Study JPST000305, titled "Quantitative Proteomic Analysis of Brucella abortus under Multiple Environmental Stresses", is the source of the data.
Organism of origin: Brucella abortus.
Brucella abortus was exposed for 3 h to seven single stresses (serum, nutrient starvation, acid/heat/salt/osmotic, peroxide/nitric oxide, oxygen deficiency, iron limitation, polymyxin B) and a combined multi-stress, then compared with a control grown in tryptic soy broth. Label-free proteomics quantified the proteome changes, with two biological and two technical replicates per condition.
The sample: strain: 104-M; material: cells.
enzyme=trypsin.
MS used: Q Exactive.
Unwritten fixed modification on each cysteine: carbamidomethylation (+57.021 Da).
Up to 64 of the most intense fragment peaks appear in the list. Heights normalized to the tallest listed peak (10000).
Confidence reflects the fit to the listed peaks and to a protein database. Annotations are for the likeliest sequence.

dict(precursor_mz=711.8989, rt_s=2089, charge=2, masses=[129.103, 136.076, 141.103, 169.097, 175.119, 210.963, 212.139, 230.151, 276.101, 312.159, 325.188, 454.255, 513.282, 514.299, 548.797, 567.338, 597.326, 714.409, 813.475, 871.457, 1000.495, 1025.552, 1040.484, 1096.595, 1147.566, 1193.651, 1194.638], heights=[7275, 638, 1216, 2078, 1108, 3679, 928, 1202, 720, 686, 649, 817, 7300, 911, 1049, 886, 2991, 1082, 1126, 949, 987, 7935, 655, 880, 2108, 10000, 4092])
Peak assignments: 175.119 y1+ +R | 454.255 y4+ +HAA | 567.338 y5+ +L | 714.409 y6+ +F | 813.475 y7+ +V | 1025.552 y9+ +PD | 513.282 y9++ | 1096.595 y10+ +A | 548.797 y10++ | 1193.651 y11+ +P | 597.326 y11++ | 230.151 b2+ +TK | 212.139 b2-H2O+ | 141.103 internal PA-CO | 169.097 internal PA | 312.159 internal PDV
Peptide candidates:
- TKPAPDVFLHAAR [0.99]
PTMs: none
Molecular formula: C65H103N19O17
Monoisotopic mass: 1421.7779 Da
Error: +3.7 ppm
Bond coverage: 8 of 12
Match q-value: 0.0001